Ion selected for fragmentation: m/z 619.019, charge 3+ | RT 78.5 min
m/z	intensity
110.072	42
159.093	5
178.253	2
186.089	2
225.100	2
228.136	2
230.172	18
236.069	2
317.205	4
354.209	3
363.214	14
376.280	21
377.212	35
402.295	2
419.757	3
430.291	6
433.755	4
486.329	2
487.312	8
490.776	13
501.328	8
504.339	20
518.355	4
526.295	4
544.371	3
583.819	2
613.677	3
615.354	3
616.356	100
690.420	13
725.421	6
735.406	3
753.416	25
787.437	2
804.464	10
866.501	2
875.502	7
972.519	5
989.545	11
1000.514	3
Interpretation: (+229.16)-SLADHINANWQK(+229.16) (0.99)
Elemental formula: C77[13C]8H133N21[15N]2O23 | Calculated mass: 1854.0154 Da | Intensity explained: 90% | Bonds covered: 11 of 11 | Protein: REase associating with pPIWI RE domain-containing protein (Dhaf_0645, B8FVS4) | Protein's organism: Desulfitobacterium hafniense | Order not fixed by the main ion series: none
Ions assigned: 110.07 -> H immonium; 159.09 -> W immonium; 186.09 -> int NA; 228.14 -> int IN; 230.17 -> tag ion; 317.21 -> b1; 376.28 -> y1; 377.21 -> b5^2; 402.30 -> a2; 430.29 -> b2; 433.76 -> b6^2; 486.33 -> y2-18; 487.31 -> y2-17; 490.78 -> b7^2; 501.33 -> b3; 504.34 -> y2; 526.30 -> b8^2; 616.36 -> b4; 690.42 -> y3; 725.42 -> a5; 735.41 -> b5-18; 753.42 -> b5; 787.44 -> y4-17; 804.46 -> y4; 866.50 -> b6; 875.50 -> y5; 972.52 -> y6-17; 989.55 -> y6

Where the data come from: The sample material stems from Desulfitobacterium hafniense DCB-2. Enzyme used for proteolysis: trypsin. Mass spectrometer: Orbitrap Fusion Lumos. Fragmentation method: HCD.